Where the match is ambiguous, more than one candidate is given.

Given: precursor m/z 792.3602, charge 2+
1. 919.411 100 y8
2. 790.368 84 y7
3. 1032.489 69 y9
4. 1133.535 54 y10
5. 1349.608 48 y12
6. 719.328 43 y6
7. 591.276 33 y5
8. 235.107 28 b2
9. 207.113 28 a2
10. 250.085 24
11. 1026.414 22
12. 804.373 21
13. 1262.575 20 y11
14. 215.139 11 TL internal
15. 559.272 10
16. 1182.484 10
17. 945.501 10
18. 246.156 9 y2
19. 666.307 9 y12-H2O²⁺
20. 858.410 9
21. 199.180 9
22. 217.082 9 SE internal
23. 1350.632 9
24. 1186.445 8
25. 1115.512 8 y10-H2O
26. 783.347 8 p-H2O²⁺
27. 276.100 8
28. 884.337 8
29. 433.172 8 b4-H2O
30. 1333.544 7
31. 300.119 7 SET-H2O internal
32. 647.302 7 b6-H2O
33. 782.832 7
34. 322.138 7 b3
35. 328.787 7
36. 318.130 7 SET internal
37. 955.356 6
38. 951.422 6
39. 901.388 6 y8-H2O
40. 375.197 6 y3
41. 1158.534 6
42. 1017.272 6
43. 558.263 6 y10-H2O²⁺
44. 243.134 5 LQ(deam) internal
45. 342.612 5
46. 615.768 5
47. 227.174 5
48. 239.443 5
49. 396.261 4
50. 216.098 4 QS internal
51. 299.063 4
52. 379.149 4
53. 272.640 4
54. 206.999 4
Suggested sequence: YASETLQ(deam)AQSEEAR
Assignment confidence: near certain
Modifications: deamidation on Q7 | Chemical formula: C65H102N18O28 | Calculated monoisotopic mass: 1582.7111 Da | Precursor mass error: -3.3 ppm | Source protein: Pre-mRNA-splicing factor ISY1 homolog (ISY1, Q9ULR0) | Location: 267-280 | Species: Homo sapiens | Measured neutral mass: 1582.706 Da | Order not shown by the fragments: Y1-A2, S10-E11, A13-R14

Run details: The sample derives from Homo sapiens. The sample: run type: fraction series; material: cell lysate tryptic digest; method: 2D SCX-RP UHPLC-MS/MS, long gradients; fraction: SCX 10 mM salt step. The proteins underwent trypsin digestion. MS/MS fragmentation: HCD.